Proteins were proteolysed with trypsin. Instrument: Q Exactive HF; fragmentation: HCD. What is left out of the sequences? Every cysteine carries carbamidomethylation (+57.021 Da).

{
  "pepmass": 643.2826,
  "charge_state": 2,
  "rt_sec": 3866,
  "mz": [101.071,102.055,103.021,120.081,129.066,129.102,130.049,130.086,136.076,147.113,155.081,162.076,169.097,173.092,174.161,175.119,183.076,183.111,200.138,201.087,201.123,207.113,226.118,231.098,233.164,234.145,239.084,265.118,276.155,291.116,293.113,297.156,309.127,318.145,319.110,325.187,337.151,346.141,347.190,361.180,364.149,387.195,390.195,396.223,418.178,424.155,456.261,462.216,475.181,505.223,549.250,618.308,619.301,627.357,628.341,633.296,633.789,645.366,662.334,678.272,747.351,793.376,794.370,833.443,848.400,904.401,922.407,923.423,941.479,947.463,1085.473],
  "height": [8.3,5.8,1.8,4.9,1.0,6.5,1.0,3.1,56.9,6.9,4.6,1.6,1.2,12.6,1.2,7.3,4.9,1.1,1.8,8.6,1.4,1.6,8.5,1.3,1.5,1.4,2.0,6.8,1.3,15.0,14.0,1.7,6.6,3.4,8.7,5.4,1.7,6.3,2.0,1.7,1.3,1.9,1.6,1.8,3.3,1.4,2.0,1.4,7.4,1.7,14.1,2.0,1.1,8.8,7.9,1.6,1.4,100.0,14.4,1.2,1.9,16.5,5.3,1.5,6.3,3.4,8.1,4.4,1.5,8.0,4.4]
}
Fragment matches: no ion series assigned
ID: no reliable match